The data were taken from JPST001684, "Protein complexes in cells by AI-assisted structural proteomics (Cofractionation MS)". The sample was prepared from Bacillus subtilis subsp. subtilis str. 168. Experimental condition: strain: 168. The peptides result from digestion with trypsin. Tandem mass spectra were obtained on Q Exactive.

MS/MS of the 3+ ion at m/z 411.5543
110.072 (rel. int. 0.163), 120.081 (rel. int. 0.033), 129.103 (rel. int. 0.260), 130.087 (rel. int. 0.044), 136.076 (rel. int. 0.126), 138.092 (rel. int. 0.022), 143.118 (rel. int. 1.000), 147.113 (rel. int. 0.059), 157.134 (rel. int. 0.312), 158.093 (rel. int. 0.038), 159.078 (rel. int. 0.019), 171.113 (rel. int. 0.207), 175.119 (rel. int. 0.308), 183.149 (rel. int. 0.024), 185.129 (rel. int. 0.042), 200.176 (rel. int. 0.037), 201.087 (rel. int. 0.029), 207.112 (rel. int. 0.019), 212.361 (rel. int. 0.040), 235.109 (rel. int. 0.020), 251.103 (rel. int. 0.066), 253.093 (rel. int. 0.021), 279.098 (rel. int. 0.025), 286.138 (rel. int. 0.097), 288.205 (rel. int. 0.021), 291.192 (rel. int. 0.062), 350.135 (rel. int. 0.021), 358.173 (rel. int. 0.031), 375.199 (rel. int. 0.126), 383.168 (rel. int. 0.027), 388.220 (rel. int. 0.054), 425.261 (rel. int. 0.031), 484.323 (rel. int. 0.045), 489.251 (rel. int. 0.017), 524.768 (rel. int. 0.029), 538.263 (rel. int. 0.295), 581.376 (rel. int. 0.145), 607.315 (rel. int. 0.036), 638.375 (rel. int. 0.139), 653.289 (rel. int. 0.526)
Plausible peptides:
1. AIASDHGGVHIR (confidence 0.99)
Molecular formula: C52H85N19O16; Theoretical neutral mass: 1231.6422 Da; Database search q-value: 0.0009; Taxon: Bacillus subtilis; Observed mass: 1231.641 Da; Peptide ends: one end was not made by the enzyme; Residues whose order the peaks leave open: A1-I2, S4-D5, G7-V9
Peak assignments: 110.07 -> immonium H, 157.13 -> a2, 158.09 -> y1-17, 175.12 -> y1, 185.13 -> b2, 288.21 -> y2, 388.22 -> y7^2+, 425.26 -> y3, 489.25 -> y9^2+, 524.77 -> y10^2+, 638.38 -> y6